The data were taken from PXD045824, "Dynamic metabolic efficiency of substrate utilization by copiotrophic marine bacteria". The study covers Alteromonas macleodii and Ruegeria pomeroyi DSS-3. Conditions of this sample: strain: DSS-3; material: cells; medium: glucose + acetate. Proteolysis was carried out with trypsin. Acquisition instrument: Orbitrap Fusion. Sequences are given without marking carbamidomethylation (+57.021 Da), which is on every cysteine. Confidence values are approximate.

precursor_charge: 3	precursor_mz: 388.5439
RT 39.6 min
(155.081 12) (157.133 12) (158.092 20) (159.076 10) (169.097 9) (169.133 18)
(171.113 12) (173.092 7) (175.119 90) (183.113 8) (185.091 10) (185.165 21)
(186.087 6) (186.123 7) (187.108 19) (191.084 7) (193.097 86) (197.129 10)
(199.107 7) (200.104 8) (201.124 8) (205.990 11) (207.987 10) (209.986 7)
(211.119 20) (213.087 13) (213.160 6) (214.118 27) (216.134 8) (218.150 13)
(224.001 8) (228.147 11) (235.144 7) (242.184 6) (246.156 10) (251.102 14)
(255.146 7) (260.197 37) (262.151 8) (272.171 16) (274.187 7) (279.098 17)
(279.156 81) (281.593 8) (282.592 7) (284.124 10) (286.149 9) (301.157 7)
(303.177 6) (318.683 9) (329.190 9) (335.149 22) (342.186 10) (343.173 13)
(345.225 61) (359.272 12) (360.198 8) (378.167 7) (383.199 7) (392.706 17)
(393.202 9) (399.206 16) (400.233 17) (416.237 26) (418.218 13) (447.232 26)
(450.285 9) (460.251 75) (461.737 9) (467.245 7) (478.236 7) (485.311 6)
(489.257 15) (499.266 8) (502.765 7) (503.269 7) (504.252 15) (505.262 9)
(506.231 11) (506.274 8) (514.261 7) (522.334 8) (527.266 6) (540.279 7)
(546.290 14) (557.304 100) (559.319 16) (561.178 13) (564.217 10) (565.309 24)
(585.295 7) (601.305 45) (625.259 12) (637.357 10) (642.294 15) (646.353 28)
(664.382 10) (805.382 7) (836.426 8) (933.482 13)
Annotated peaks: b2-NH3 at 211.119; b2 at 228.147; y2-H2O at 242.184; y2 at 260.197; b3 at 342.186; y3 at 359.272; b4 at 399.206; y4 at 522.334; b5 at 527.266; b6-NH3 at 625.259; y5 at 637.357; b6 at 642.294
Leading candidate: ARNGQDYVLK
Posterior probability: 90%
Modified residues: none | Molecular formula: C50H82N16O16 | Calculated monoisotopic mass: 1162.6095 Da | Precursor error: +0.3 ppm | Share of listed intensity explained: 10% | Cleavages seen: 7 of 9 | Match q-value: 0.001 | Protein match: M23/M37 peptidase/aminotransferase, class III (SPO0791, Q5LVB1) | Species: Ruegeria pomeroyi | Precursor neutral mass: 1162.610 Da